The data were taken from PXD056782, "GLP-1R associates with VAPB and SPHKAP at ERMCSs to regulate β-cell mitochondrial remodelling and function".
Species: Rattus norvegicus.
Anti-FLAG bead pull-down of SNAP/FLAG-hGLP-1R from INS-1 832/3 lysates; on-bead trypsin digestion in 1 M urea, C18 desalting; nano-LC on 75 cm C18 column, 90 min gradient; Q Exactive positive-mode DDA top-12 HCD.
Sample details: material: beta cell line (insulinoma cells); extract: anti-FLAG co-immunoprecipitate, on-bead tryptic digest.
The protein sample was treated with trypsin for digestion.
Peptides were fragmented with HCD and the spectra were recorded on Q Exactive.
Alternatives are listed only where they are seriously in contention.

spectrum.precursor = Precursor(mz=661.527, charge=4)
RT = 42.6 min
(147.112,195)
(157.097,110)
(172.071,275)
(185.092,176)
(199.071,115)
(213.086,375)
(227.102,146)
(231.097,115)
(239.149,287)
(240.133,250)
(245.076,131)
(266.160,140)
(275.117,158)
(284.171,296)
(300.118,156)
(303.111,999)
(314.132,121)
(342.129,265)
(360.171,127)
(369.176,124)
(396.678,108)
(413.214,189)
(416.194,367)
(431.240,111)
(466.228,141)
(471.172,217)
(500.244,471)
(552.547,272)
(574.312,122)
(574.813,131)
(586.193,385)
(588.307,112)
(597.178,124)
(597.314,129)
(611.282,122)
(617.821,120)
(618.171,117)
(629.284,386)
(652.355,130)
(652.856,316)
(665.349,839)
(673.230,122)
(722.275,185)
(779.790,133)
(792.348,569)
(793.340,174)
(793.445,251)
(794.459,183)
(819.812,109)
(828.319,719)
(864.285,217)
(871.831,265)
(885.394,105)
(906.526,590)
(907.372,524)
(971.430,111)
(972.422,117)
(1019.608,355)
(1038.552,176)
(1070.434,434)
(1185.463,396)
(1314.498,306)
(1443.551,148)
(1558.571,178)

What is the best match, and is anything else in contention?
1. QKPESTTESPDEEDYDYESHEK (0.98)

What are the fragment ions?
147.112 y1; 157.097 int. SP-CO; 185.092 int. SP; 213.086 int. PD; 227.102 int. PE; 231.097 int. TE; 239.149 b2-H2O; 240.133 b2-NH3; 245.076 int. DE; 300.118 int. SPD; 314.132 int. PES; 342.129 int. PDE; 396.678 y6++; 413.214 y3; 466.228 b4-NH3; 471.172 int. PDEE; 500.244 y4; 552.547 y13+++; 586.193 int. PDEED; 611.282 y5-H2O; 629.284 y5; 722.275 y11++; 779.790 y12++; 792.348 y6; 819.812 y13-NH3++; 828.319 y13++; 871.831 y14++; 907.372 y7; 971.430 b9-NH3; 1070.434 y8; 1185.463 y9; 1314.498 y10; 1443.551 y11; 1558.571 y12

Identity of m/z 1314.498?
The m/z 1314.498 peak is y10, meaning the last 10 residues (EDYDYESHEK), charge 1+.

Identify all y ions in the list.
y1, y3, y4, y5, y6, y7, y8, y9, y10, y11, y12, y13 and y14.

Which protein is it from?
Microtubule-associated protein 1B (Map1b, P15205), residues 1866 to 1887.

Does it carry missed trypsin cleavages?
It has none.